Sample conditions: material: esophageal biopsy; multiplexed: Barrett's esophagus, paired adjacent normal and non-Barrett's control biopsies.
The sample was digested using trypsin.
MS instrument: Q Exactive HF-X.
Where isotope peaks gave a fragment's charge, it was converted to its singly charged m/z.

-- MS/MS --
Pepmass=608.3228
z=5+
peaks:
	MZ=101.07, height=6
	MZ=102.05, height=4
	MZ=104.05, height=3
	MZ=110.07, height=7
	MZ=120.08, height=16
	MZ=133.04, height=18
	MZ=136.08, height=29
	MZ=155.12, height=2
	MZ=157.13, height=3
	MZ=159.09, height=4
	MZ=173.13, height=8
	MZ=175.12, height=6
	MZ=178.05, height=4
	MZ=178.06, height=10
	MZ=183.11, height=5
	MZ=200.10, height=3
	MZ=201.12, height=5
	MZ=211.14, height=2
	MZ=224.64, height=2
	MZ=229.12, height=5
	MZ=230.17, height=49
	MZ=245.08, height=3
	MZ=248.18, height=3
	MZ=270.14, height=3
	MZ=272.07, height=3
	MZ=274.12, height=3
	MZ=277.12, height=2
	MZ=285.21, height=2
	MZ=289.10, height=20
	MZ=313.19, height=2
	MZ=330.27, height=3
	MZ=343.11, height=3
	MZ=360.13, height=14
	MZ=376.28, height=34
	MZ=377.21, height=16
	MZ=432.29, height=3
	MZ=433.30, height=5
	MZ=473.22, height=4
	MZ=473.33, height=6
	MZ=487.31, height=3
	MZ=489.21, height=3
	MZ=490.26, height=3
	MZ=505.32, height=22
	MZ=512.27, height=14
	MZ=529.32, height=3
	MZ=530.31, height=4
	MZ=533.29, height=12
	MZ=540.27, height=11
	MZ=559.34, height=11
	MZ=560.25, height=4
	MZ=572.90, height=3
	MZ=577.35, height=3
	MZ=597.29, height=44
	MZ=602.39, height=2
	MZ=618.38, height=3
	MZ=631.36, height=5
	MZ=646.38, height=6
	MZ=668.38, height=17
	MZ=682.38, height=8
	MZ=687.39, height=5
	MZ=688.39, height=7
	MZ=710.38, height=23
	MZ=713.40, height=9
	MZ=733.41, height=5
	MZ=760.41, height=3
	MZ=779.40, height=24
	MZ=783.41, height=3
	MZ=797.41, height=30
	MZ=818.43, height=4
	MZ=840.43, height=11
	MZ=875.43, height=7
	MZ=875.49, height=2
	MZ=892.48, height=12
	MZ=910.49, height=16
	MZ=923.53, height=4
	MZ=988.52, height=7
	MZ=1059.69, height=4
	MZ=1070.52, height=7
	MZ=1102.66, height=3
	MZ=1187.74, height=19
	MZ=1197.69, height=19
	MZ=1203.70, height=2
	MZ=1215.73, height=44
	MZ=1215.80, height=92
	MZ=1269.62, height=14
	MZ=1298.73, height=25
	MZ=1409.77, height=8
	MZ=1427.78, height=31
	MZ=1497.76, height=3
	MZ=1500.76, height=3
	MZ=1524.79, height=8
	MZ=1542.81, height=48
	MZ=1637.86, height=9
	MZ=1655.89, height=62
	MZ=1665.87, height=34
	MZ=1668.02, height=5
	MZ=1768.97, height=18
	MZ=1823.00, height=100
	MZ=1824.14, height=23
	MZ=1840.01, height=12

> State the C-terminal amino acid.
The residue is lysine (K).

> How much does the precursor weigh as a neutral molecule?
Take the m/z, subtract 1.00728, multiply what remains by 5, and you get 3036.578 Da.

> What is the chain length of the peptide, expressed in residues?
Number of residues: 20.

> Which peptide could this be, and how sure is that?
{"[+229.1629]-M[+15.9949]YGISLC[+57.0215]QAILDETK[+229.1629]GDYEK[+229.1629]": 0.99}

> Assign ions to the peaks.
y1 +K[+229.1629] = 376.28, y2 +E = 505.32, y3 +Y = 668.38, y4 +D = 783.41, y5 +G = 840.43, y6 +K[+229.1629] = 1197.69, y7 +T = 1298.73, y8 +E = 1427.78, y9 +D = 1542.81, y10 +L = 1655.89, y11 +I = 1768.97, y12 +A = 1840.01, b1 +[+229.1629]-M[+15.9949] = 377.21, b2 +Y = 540.27, b3 +G = 597.29, b4 +I = 710.38, b5 +S = 797.41, b6 +L = 910.49, b7 +C[+57.0215] = 1070.52, b9 +QA = 1269.62, y2-H2O = 487.31, y8-H2O = 1409.77, y9-H2O = 1524.79, y12-NH3 = 1823.00, b3-CH4SO = 533.29, b4-CH4SO = 646.38, b5-CH4SO = 733.41, b5-H2O = 779.40, b6-H2O = 892.48, a2 = 512.27, a4 = 682.38, int IS-CO = 173.13, int IS-H2O = 183.11, int QA = 200.10, int IS = 201.12, int LD = 229.12, int DE = 245.08, int LC[+57.0215] = 274.12, int C[+57.0215]Q = 289.10, int QAI = 313.19, int C[+57.0215]QA = 360.13, int LC[+57.0215]QA = 473.22, int SLC[+57.0215]Q = 489.21, int K[+229.1629]GD = 530.31, int TK[+229.1629]GD = 631.36, immonium Q = 101.07, immonium E = 102.05, immonium M = 104.05, immonium C(cam) = 133.04, immonium Y = 136.08, cleaved tag = 230.17

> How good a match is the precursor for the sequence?
The mass error is +0.6 ppm, as the calculated m/z is 608.3224.

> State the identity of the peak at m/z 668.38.
That peak, m/z 668.38, is y3: the last 3 residues (YEK), charge 1+.

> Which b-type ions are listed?
b1, b2, b3, b4, b5, b6, b7 and b9.

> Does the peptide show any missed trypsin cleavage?
Uncut after K15; total 1.